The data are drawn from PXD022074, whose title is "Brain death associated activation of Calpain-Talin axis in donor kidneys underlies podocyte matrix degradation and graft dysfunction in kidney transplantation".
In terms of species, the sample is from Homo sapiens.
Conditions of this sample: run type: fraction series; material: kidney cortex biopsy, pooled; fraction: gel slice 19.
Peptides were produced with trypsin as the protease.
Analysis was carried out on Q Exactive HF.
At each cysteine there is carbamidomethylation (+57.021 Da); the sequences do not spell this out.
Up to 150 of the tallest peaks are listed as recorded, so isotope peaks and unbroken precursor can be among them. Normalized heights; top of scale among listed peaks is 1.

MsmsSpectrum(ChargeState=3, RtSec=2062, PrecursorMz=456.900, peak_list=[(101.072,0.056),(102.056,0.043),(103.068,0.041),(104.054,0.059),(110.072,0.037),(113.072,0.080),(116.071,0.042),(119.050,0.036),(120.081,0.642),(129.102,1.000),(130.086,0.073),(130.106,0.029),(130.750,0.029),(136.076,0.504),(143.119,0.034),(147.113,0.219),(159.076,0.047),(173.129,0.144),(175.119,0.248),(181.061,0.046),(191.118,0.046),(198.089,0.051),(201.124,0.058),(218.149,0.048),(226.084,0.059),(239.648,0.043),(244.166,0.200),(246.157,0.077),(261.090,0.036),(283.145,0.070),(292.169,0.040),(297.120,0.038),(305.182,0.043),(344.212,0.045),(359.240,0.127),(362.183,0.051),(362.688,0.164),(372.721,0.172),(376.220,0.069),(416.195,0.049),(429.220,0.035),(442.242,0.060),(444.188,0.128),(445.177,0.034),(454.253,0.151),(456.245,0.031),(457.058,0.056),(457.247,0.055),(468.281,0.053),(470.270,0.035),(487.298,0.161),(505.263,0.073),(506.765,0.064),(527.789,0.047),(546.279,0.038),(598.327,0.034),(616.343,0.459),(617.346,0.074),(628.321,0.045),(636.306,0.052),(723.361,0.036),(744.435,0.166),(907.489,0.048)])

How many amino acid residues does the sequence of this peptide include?
It contains 11 residues.

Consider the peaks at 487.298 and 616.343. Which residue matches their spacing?
The gap comes to 129.045. The residue that fits is glutamate (E), residue mass 129.043.

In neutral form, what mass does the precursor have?
From (m/z − 1.00728) × 3 we get 1367.678 Da.

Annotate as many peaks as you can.
175.119	y1
246.157	y2
359.240	y3
487.298	y4
616.343	y5
744.435	y6
372.721	y6^2
454.253	y7^2
527.789	y8^2
470.270	y4-NH3
598.327	y5-H2O
226.084	b2-H2O
297.120	b3-H2O
444.188	b4-H2O
445.177	b4-NH3
101.072	a1
102.056	immonium E
120.081	immonium F
136.076	immonium Y
617.346	y5 13C

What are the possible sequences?
1) QDAFYKEQLAR, very high

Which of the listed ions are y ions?
y1, y2, y3, y4, y5, y6, y7 and y8.